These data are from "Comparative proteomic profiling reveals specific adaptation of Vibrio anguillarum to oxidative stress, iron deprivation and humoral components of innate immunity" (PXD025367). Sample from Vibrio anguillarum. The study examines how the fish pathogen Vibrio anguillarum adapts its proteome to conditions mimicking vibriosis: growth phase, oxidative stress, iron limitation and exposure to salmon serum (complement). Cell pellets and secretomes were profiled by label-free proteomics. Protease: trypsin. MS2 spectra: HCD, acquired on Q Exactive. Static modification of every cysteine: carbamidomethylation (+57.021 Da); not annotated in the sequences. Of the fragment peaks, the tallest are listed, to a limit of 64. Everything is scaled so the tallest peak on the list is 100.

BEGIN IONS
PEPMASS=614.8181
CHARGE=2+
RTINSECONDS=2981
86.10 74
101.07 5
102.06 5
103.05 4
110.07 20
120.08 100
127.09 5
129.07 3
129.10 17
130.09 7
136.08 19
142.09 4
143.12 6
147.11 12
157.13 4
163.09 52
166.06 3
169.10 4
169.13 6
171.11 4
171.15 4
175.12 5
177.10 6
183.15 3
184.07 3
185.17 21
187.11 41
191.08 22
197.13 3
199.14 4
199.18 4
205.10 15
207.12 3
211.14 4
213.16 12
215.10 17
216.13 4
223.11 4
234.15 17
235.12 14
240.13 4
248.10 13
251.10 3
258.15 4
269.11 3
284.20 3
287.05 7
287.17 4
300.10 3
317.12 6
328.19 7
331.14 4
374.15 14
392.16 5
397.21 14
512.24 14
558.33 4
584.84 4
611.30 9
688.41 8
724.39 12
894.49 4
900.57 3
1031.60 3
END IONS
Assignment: [Carbamyl]-FGSGILVDYSK
Confidence: 0.90
Could also be: nothing close
Modifications: carbamylation on the N-terminus
Monoisotopic mass: 1227.6136 Da
Precursor error: +6.6 ppm
Intensity explained: 76%
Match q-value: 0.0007
Source protein: Glucose-6-phosphate isomerase (pgi, A0AAW4B3J3)
Taxon: Vibrio anguillarum
Neutral mass: 1227.622 Da
Matched peaks: 86.10 is imm(L/I), 120.08 is imm(F), 129.10 is y(1)-H2O, 130.09 is y(1)-NH3, 136.08 is imm(Y), 143.12 is int. GI-CO, 147.11 is y(1), 163.09 is a(1), 171.11 is int. GI, 185.17 is int. LV-CO, 187.11 is int. VD-CO, 191.08 is b(1), 213.16 is int. LV, 215.10 is int. VD, 216.13 is y(2)-H2O, 223.11 is int. YS-CO, 234.15 is y(2), 240.13 is int. SGI-H2O, 248.10 is b(2), 251.10 is int. YS, 258.15 is int. SGI, 284.20 is int. GIL, 317.12 is b(3)-H2O, 328.19 is int. LVD, 374.15 is b(4)-H2O, 392.16 is b(4), 397.21 is y(3), 512.24 is y(4), 611.30 is y(5), 724.39 is y(6), 894.49 is y(8)